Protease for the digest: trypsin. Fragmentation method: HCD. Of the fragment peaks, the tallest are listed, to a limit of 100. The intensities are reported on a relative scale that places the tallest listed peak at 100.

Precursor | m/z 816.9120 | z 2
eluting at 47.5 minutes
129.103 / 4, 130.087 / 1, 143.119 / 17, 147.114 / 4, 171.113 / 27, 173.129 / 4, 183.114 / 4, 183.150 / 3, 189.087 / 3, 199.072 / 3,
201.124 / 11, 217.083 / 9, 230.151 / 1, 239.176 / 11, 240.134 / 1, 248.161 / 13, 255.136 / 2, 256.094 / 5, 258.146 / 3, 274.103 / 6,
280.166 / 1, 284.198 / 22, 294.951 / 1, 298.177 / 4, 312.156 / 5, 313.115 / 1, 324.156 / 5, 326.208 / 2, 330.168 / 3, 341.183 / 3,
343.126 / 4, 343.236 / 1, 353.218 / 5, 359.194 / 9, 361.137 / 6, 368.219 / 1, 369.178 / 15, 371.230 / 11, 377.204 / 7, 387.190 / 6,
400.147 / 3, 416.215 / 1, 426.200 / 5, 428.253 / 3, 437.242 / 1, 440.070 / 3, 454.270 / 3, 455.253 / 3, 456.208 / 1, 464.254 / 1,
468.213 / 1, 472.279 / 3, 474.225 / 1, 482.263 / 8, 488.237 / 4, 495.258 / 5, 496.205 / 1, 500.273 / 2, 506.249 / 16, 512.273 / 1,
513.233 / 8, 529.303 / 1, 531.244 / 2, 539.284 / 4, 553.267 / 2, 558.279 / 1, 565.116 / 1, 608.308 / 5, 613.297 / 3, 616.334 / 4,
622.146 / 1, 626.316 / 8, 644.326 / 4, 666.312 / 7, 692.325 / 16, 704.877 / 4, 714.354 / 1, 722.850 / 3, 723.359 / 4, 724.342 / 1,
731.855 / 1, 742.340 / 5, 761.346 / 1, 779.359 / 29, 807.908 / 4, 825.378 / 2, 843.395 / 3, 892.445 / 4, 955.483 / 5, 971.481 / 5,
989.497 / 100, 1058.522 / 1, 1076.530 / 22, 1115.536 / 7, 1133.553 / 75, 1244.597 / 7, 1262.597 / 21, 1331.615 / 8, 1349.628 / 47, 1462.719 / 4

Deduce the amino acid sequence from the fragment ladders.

With m/z 816.9120 and charge 2+, the precursor has a neutral mass of 1631.809 Da.

From a start of water plus a proton (19.018), the y ions read from the C-terminal end:
y1 147.114: +128.096 = K
y2 248.161: +101.047 = T
y3 377.204: +129.043 = E
y4 506.249: +129.045 = E
y5 692.325: +186.076 = W
y6 779.359: +87.034 = S
y7 892.445: +113.086 = L/I
y8 989.497: +97.052 = P
y9 1076.530: +87.033 = S
y10 1133.553: +57.023 = G
y11 1262.597: +129.044 = a mass that would fit E
y12 1349.628: +87.031 = S
y13 1462.719: +113.091 = L/I
From the last y ion up to MH+: 170.10 = tentatively A + V, or G + L/I, order unknown

b ions, from the N-terminus, starting at a proton (1.007):
b2 171.113: +170.106 = tentatively A + V, or G + L/I, order unknown
b3 284.198: +113.085 = L/I
b4 371.230: +87.032 = S
b5 500.273: +129.043 = a mass that would fit E
b7 644.326: +144.053 = tentatively G + S, order unknown

Putting the steps together: <gap 170.106>LS<gap 129.043>GSPLSWEETK. This is not a full sequence. L stands for leucine or isoleucine, which have the same mass.

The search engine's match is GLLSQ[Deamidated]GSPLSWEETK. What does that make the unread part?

Gap 170.106 -> GL (170.106)
Gap 129.043 -> Q[Deamidated] (129.043)
Calculated mass 1631.804 Da; observed 1631.809 Da.

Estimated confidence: high, 99%
Interpreted peaks:
  989.50 y8
  1133.55 y10
  1349.63 y12
  779.36 y6
  171.11 b2
  284.20 b3
  1076.53 y9
  1262.60 y11
  143.12 a2
  692.33 y5
  506.25 y4
  248.16 y2
  201.12 internal-LS
  371.23 b4
  217.08 internal-SQ[Deamidated]
  359.19 y3-H2O
  626.32 b7-H2O
  482.26 b5-H2O
  1331.62 y12-H2O
  666.31 y12-H2O²⁺
  377.20 y3
  1115.54 y10-H2O
  387.19 internal-LSQ[Deamidated]G
  274.10 internal-SQ[Deamidated]G
  361.14 internal-SQ[Deamidated]GS
  312.16 internal-LSQ[Deamidated]-H2O
  353.22 b4-H2O
  742.34 internal-PLSWEE
  971.48 y8-H2O
  495.26 y8²⁺
  256.09 internal-SQ[Deamidated]G-H2O
  129.10 y1-H2O
  147.11 y1
  616.33 a7
  488.24 y4-H2O
  1462.72 y13
  807.91 prec-H2O²⁺
  183.11 internal-LS-H2O
  892.45 y7
  539.28 b6-H2O
  644.33 b7
  173.13 internal-LS-CO
  298.18 internal-SPL
  472.28 a5
  722.85 y13-H2O²⁺
  189.09 internal-SQ[Deamidated]-CO
  330.17 internal-LSQ[Deamidated]
  613.30 internal-PLSWE
  199.07 internal-SQ[Deamidated]-H2O
  500.27 b5
  558.28 y10-H2O²⁺
  1058.52 y9-H2O
  280.17 internal-SPL-H2O
  343.24 a4
  761.35 y6-H2O
  731.86 y13²⁺
  130.09 y1-NH3
  230.15 y2-H2O